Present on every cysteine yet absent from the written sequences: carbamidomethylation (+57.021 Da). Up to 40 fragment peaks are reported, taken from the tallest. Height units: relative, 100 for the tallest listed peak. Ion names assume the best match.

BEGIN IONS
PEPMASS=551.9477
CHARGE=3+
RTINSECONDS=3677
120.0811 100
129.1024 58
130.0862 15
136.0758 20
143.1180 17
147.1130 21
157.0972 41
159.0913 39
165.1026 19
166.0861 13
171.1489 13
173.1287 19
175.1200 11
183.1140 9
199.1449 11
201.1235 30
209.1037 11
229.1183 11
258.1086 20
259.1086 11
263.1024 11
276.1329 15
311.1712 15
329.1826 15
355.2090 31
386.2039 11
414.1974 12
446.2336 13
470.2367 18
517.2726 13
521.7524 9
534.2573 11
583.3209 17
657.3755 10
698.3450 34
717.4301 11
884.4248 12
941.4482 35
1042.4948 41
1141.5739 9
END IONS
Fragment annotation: a_2 = 129.1024; y_1-NH3 = 130.0862; y_1 = 147.1130; b_2 = 157.0972; imm W = 159.0913; y_2-NH3 = 201.1235; internal HA = 209.1037; internal VE = 229.1183; internal EGA = 258.1086; internal GAVT = 329.1826; y_3 = 355.2090; y_4 = 470.2367; y_9++ = 521.7524; y_5 = 583.3209; y_6 = 698.3450; y_7 = 884.4248; y_8 = 941.4482; y_9 = 1042.4948; y_10 = 1141.5739
Interpretation: VGVEGAVTGWDLDHAK
Reliability: 99%
Other possibilities: none in contention
Chemical formula: C73H112N20O24; Precursor mass error: +3.3 ppm; Explained intensity: 56%; Source protein: Haptoglobin (J7FHC4); Stretches of unproven order: V1-G2, V3-A6, H14-A15

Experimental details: Recorded for this sample: organism: Leucoraja erinacea (little skate); material: ampullae of Lorenzini hydrogel; extract: tryptic digest, MCX solid phase extraction. For digestion, trypsin was used. Fragmentation: HCD.